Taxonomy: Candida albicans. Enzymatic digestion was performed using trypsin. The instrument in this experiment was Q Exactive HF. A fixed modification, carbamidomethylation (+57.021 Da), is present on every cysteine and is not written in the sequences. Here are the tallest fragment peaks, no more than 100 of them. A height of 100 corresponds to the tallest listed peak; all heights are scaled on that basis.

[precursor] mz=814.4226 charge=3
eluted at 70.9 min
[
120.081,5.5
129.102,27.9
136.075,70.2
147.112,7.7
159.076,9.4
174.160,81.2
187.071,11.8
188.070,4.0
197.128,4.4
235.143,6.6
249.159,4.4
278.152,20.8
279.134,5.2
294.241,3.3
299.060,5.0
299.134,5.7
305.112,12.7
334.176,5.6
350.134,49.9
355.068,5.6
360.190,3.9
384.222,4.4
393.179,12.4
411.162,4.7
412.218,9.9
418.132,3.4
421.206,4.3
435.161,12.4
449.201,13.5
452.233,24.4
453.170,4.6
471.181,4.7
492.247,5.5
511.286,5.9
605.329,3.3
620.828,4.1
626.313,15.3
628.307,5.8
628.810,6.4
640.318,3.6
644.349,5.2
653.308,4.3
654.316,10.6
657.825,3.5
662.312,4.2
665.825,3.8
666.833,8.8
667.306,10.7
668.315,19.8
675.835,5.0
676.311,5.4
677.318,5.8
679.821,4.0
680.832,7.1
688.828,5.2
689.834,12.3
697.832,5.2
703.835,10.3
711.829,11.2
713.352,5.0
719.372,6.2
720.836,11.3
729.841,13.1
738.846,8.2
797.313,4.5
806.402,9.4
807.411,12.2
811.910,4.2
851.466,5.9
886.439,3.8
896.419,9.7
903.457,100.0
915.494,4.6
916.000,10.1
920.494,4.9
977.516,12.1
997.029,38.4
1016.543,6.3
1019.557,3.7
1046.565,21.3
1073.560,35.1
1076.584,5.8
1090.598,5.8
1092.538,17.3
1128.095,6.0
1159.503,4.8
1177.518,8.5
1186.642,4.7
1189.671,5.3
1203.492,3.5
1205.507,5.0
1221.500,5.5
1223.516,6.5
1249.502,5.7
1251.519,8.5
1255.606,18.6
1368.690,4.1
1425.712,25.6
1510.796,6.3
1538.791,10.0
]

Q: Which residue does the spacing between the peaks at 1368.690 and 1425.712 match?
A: gap=57.022; residue=glycine (G); residue mass=57.021

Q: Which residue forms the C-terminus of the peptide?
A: Lysine, written K.

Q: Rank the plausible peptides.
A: DAYVYQRPVYIGLPSNLVDMK
ID confidence: 99%

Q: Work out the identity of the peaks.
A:
* 129.102 = y_1-H2O
* 136.075 = immonium Y
* 147.112 = y_1
* 159.076 = a_2
* 187.071 = b_2
* 197.128 = int(PV)
* 278.152 = y_2
* 299.134 = int(PSN)
* 334.176 = int(AYV)
* 350.134 = b_3
* 360.190 = y_6++
* 393.179 = y_3
* 412.218 = int(LPSN)
* 421.206 = a_4
* 449.201 = b_4
* 452.233 = y_8++
* 492.247 = y_4
* 511.286 = int(PSNLV)
* 605.329 = y_5
* 626.313 = int(PSNLVD)
* 628.307 = b_10++
* 628.810 = b_10++ isotope
* 713.352 = b_12++
* 719.372 = y_6
* 806.402 = y_7
* 851.466 = y_15++
* 896.419 = b_7
* 903.457 = y_8
* 915.494 = y_16++
* 997.029 = y_17++
* 1016.543 = y_9
* 1046.565 = y_18++
* 1073.560 = y_10
* 1092.538 = b_9
* 1128.095 = y_19++
* 1186.642 = y_11
* 1255.606 = b_10
* 1368.690 = b_11
* 1425.712 = b_12
* 1510.796 = a_13
* 1538.791 = b_13